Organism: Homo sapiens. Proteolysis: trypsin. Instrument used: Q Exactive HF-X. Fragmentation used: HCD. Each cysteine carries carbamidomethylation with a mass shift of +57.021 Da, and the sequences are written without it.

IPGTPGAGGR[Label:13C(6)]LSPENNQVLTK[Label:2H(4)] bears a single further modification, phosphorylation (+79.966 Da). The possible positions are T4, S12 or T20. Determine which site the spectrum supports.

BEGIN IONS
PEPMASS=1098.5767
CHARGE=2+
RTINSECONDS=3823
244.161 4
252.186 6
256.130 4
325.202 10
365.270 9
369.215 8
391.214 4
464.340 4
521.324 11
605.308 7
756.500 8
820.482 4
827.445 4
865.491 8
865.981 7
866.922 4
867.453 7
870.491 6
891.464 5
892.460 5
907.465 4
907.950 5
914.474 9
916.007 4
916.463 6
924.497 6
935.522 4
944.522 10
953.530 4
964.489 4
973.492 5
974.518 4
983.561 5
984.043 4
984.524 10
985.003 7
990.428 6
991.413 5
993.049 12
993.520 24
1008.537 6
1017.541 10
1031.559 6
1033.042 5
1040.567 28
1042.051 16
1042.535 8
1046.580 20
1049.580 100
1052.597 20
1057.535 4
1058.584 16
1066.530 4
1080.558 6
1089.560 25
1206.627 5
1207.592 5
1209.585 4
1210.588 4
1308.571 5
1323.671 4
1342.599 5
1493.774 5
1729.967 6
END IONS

The modified residue is S12: IPGTPGAGGR[Label:13C(6)]LS[Phospho]PENNQVLTK[Label:2H(4)]. Supporting ion data: b4 at 369.215, b10 at 870.491 and y17²⁺ at 914.474. Fit: S12, not T4. It is S12, and not T20, that fits y2 at 252.186, y3 at 365.270 and y9 at 1046.580.

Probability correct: 0.99
Annotated peaks: {"1049.580": "precursor-H3PO4²⁺", "1052.597": "b12-H3PO4", "1046.580": "y9", "993.049": "y20-H3PO4²⁺", "944.522": "y19-H3PO4²⁺", "914.474": "y17²⁺", "365.270": "y3", "865.491": "y17-H3PO4²⁺", "369.215": "b4", "867.453": "b18-H3PO4²⁺", "985.003": "y19-NH3²⁺", "1729.967": "y17-H3PO4", "252.186": "y2", "870.491": "b10", "464.340": "y4", "974.518": "b20-H3PO4²⁺", "256.130": "int(PGT)", "820.482": "y7", "916.007": "y18-H3PO4²⁺"}